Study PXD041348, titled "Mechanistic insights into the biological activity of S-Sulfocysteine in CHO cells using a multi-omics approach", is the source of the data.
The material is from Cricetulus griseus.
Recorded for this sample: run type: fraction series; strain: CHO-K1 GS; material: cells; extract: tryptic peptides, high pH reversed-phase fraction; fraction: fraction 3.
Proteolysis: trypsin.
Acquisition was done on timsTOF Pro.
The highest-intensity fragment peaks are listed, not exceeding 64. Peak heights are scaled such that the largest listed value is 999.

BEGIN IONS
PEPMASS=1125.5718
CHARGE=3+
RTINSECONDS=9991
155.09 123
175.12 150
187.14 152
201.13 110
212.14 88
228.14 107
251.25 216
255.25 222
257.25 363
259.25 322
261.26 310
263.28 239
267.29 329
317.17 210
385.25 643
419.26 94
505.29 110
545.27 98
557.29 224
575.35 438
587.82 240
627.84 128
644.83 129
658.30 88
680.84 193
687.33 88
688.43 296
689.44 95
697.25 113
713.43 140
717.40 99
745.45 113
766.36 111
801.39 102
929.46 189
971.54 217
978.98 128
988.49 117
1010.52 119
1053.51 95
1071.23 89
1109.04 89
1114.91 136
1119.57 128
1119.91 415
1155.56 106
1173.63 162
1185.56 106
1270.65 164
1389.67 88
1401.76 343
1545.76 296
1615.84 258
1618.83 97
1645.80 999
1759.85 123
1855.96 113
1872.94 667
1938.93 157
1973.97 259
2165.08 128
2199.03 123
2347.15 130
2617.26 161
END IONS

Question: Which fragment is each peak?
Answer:
175.12 → y1
385.25 → y3
713.43 → y6
1173.63 → y10
644.83 → y11++
1401.76 → y12
1615.84 → y14
419.26 → b1
575.35 → b3
688.43 → b4
745.45 → b5
971.54 → b7
1645.80 → b13
1759.85 → b14
1872.94 → b15
1973.97 → b16
1270.65 → y11-H2O
1119.57 → parent-H2O+++
1119.91 → parent-NH3+++

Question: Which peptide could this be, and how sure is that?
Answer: [TMTpro]-NGVLGPEC[Carbamidomethyl]GTENLNLTLDPFSENTIPLR [99%]

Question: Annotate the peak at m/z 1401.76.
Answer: It is y12 at m/z 1401.76: the last 12 residues (LDPFSENTIPLR), charge 1+.